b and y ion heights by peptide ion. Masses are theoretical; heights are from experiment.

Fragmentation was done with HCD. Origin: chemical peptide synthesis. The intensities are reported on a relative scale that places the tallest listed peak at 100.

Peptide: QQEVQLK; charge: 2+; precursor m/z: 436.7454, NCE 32
147.113 92% = y1
244.166 100% = y4²⁺
257.124 2% = b2
260.197 60% = y2
372.716 2% = y6²⁺
388.255 31% = y3
485.235 2% = b4
487.324 26% = y4
616.366 39% = y5

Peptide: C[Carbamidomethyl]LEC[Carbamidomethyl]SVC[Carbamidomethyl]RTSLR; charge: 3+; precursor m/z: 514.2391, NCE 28
175.119 3% = y1
274.122 9% = b2
316.696 1% = y5²⁺
396.711 3% = y6²⁺
403.165 3% = b3
446.245 3% = y7²⁺
476.283 1% = y4
489.761 11% = y8²⁺
569.776 31% = y9²⁺
634.298 100% = y10²⁺
690.840 16% = y11²⁺

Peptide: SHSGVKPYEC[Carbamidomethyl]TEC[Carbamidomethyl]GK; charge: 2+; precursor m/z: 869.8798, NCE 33
225.098 86% = b2
312.130 18% = b3
364.165 29% = y3
369.152 20% = b4
468.220 39% = b5
493.208 17% = y4
596.315 12% = b6
757.834 12% = y13²⁺
1143.445 100% = y9
1271.539 19% = y10
1427.629 19% = y12
1514.661 14% = y13

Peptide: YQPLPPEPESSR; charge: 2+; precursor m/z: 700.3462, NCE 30
292.129 34% = b2
389.182 6% = b3
401.190 6% = y7²⁺
449.717 100% = y8²⁺
502.266 2% = b4
554.785 2% = y10²⁺
575.278 8% = y5
801.374 9% = y7
898.427 69% = y8
1011.511 2% = y9
1108.563 63% = y10

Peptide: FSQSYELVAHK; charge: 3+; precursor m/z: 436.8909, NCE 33
147.113 100% = y1
284.172 74% = y2
355.209 77% = y3
454.277 89% = y4
567.361 78% = y5
696.404 55% = y6
859.467 21% = y7
946.499 51% = y8

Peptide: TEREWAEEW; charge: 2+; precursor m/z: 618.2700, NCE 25
205.097 66% = y1
231.098 4% = b2
334.140 13% = y2
351.664 1% = b5²⁺
387.199 5% = b3
451.704 9% = b7²⁺
463.182 4% = y3
516.225 20% = b8²⁺
534.219 3% = y4
702.321 20% = b5
720.299 2% = y5
773.358 32% = b6
849.341 1% = y6
902.400 72% = b7
1005.442 4% = y7
1031.443 100% = b8
1134.485 1% = y8

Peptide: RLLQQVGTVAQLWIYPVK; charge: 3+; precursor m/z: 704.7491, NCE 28
147.113 16% = y1
246.181 4% = y2
256.171 4% = b4²⁺
270.192 3% = b2
320.200 8% = b5²⁺
343.234 79% = y3
369.735 12% = b6²⁺
383.277 7% = b3
398.245 8% = b7²⁺
403.234 4% = y6²⁺
448.769 20% = b8²⁺
459.776 6% = y7²⁺
498.303 9% = b9²⁺
506.297 80% = y4
511.335 17% = b4
523.805 4% = y8²⁺
533.822 21% = b10²⁺
559.324 3% = y9²⁺
597.851 20% = b11²⁺
619.381 35% = y5
639.394 39% = b5
654.393 39% = b12²⁺
738.462 31% = b6
747.433 18% = b13²⁺
795.484 19% = b7
803.975 8% = b14²⁺
805.461 100% = y6
885.507 2% = b15²⁺
896.531 41% = b8
918.545 52% = y7
995.600 28% = b9
1046.603 36% = y8
1066.637 21% = b10
1117.641 50% = y9
1194.695 19% = b11
1216.709 8% = y10
1307.779 11% = b12
1317.757 5% = y11
1374.778 12% = y12
1606.943 2% = b14

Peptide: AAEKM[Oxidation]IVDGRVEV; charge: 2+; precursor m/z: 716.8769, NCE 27
118.086 2% = y1
143.081 15% = b2
247.129 3% = y2
272.124 18% = b3
346.197 2% = y3
400.219 32% = b4
502.298 4% = y4
517.271 3% = y9²⁺
544.282 19% = b10²⁺
547.254 29% = b5
559.320 100% = y5
581.318 78% = y10²⁺
593.816 26% = b11²⁺
645.840 44% = y11²⁺
658.337 67% = b12²⁺
660.339 33% = b6
674.347 56% = y6
681.358 17% = y12²⁺
759.407 19% = b7
773.415 73% = y7
874.434 40% = b8
886.499 61% = y8
1033.535 75% = y9
1087.556 4% = b10
1161.630 7% = y10
1186.625 3% = b11

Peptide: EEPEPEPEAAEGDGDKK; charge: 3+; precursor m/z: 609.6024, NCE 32
147.113 8% = y1
259.092 19% = b2
275.208 20% = y2
374.677 4% = y7²⁺
410.196 6% = y8²⁺
445.714 3% = y9²⁺
447.256 10% = y4
558.762 67% = y11²⁺
562.283 4% = y5
619.305 23% = y6
623.283 3% = y12²⁺
671.810 100% = y13²⁺
736.331 5% = y14²⁺
748.347 16% = y7
784.857 25% = y15²⁺
819.384 18% = y8
890.421 14% = y9
1019.464 6% = y10
1116.517 41% = y11
1342.612 14% = y13

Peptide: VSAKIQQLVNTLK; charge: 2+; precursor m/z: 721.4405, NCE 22
147.113 33% = y1
187.108 4% = b2
260.197 30% = y2
361.245 10% = y3
386.240 49% = b4
475.287 50% = y4
499.324 78% = b5
574.356 33% = y5
591.846 37% = b11²⁺
592.872 57% = y10²⁺
627.382 20% = b6
628.390 82% = y11²⁺
671.906 46% = y12²⁺
687.440 25% = y6
755.441 16% = b7
815.499 37% = y7
868.525 23% = b8
943.557 100% = y8
967.594 34% = b9
1056.641 82% = y9
1081.636 16% = b10
1182.684 8% = b11
1295.768 6% = b12

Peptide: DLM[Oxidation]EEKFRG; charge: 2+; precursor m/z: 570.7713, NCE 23
229.118 18% = b2
232.140 10% = y2
376.154 22% = b3
379.209 22% = y3
383.198 2% = y6²⁺
456.716 98% = y7²⁺
505.196 9% = b4
507.304 28% = y4
513.258 100% = y8²⁺
533.255 26% = b8²⁺
634.239 10% = b5
636.346 25% = y5
762.334 1% = b6
765.389 37% = y6
909.402 2% = b7
912.424 16% = y7

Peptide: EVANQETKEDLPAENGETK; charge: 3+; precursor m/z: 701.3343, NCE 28
147.113 2% = y1
229.118 12% = b2
248.160 8% = y2
300.155 2% = b3
414.198 3% = b4
423.204 90% = y8²⁺
434.225 3% = y4
479.746 4% = y9²⁺
548.267 7% = y5
572.759 9% = b10²⁺
665.828 2% = y12²⁺
677.310 11% = y6
716.352 7% = y13²⁺
748.347 17% = y7
772.347 3% = b7
780.873 4% = y14²⁺
844.902 6% = y15²⁺
845.400 100% = y8
900.442 2% = b8
901.924 8% = y16²⁺
937.442 40% = y17²⁺
958.484 8% = y9
986.977 2% = y18²⁺
1029.485 8% = b9
1073.511 3% = y10
1144.512 13% = b10
1202.554 2% = y11
1257.596 10% = b11

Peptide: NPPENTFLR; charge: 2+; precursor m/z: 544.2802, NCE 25
175.119 4% = y1
212.103 18% = b2
288.203 2% = y2
309.156 2% = b3
435.271 3% = y3
438.198 1% = b4
438.732 54% = y7²⁺
487.259 100% = y8²⁺
536.319 4% = y4
552.241 1% = b5
650.362 7% = y5
653.289 1% = b6
779.405 6% = y6
800.357 1% = b7
876.457 59% = y7
913.441 1% = b8
973.510 1% = y8

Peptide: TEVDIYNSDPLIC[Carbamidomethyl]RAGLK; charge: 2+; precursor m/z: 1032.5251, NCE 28
231.098 16% = b2
330.166 4% = b3
445.193 30% = b4
558.277 17% = b5
704.387 12% = y6
721.340 10% = b6
753.890 4% = y13²⁺
810.432 29% = y14²⁺
817.471 4% = y7
867.946 15% = y15²⁺
917.480 16% = y16²⁺
922.415 3% = b8
1027.608 100% = y9
1037.442 27% = b9
1229.667 11% = y11
1343.710 25% = y12
1506.773 16% = y13